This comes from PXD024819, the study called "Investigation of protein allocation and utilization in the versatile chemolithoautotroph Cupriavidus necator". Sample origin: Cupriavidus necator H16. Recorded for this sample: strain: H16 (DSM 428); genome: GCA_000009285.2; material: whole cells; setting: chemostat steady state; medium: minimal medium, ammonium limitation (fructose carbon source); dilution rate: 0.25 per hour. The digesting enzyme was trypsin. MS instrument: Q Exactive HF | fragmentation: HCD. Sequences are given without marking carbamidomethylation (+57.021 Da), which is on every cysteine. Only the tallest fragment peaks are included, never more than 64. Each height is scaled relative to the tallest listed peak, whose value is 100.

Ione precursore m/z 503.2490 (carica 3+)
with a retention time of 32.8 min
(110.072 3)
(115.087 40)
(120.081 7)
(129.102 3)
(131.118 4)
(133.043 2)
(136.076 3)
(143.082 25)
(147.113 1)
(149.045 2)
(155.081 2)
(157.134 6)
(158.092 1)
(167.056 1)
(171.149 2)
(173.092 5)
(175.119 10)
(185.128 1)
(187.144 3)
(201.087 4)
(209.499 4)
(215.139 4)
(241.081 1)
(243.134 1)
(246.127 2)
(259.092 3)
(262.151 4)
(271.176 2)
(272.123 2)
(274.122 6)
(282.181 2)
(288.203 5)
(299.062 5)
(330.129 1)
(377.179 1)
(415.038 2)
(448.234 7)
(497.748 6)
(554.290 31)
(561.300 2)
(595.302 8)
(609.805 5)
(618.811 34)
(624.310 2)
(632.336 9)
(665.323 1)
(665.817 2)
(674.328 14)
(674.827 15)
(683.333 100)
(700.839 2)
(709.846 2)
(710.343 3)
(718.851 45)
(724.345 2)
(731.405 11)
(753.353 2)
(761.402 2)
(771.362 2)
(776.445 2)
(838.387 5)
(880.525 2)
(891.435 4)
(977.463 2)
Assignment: AAEEIRNEFCIR
Confidence in the match: 99%
Modified residues: only the fixed ones; Formula: C63H102N20O21S; Precursor error: +0.2 ppm; Backbone bonds with an ion: 11 of 11; From protein: Aspartate--tRNA(Asp/Asn) ligase (aspS, Q0KEG8); Position in protein: 62-73; Species: Cupriavidus necator; Residues whose order the peaks leave open: none
Annotation:
175.12  y1+
288.20  y2+
448.23  y3+
595.30  y4+
724.35  y5+
838.39  y6+
497.75  y7++
554.29  y8++
618.81  y9++
683.33  y10++
718.85  y11++
143.08  b2+
272.12  b3+
158.09  y1-NH3+
271.18  y2-NH3+
977.46  y7-NH3+
609.81  y9-H2O++
674.33  y10-H2O++
709.85  y11-H2O++
710.34  y11-NH3++
115.09  a2+
173.09  int(AE-CO)
201.09  int(AE)
215.14  int(EI-CO)
241.08  int(EE-H2O)
243.13  int(EI)
246.13  int(CI-CO)
259.09  int(EE)
274.12  int(CI)
330.13  int(AEE)
120.08  Imm-F
133.04  Imm-C(cam)
674.83  y10-H2O++ isotope